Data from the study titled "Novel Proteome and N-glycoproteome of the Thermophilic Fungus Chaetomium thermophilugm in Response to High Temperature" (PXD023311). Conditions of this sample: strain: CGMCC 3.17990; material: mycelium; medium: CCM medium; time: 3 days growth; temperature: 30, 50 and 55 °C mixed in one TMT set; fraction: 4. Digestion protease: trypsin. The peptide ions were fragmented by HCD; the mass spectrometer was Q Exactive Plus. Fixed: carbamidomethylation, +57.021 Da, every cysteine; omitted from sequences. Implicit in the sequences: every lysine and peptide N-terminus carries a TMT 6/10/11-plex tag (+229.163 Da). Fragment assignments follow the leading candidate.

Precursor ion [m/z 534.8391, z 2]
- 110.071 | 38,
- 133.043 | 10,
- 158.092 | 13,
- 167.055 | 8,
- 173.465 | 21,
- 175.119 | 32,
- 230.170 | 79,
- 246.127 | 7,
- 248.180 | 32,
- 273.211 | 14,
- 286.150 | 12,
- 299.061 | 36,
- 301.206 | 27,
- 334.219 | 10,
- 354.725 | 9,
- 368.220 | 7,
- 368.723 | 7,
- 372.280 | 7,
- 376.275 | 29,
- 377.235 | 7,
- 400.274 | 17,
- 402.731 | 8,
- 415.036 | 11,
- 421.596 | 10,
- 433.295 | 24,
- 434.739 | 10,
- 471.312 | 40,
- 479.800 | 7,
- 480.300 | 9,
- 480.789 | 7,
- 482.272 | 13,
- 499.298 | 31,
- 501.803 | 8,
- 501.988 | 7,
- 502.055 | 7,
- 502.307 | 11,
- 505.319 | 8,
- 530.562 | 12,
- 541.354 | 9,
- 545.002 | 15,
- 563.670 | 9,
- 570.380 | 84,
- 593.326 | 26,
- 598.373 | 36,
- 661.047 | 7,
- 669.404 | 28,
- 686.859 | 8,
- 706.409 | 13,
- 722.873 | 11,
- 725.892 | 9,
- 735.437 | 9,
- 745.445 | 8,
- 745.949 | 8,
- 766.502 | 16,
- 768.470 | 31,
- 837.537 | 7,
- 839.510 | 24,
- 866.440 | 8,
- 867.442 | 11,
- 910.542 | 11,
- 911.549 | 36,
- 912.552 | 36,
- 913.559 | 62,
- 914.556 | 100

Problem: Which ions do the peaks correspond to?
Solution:
175.119  y1
499.298  y5
669.404  y7
768.470  y8
301.206  b1
400.274  b2
471.312  b3
570.380  b4
766.502  b6
837.537  b7
158.092  y1-NH3
286.150  y3-NH3
482.272  y5-NH3
273.211  a1
372.280  a2
230.170  tag ion

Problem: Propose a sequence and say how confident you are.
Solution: AVAVPVAGR (99%)

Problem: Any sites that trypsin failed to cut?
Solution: None.

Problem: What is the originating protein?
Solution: Phosphatase-like protein (CTHT_0013410, G0S1F5, Chaetomium thermophilum), residues 399 to 407.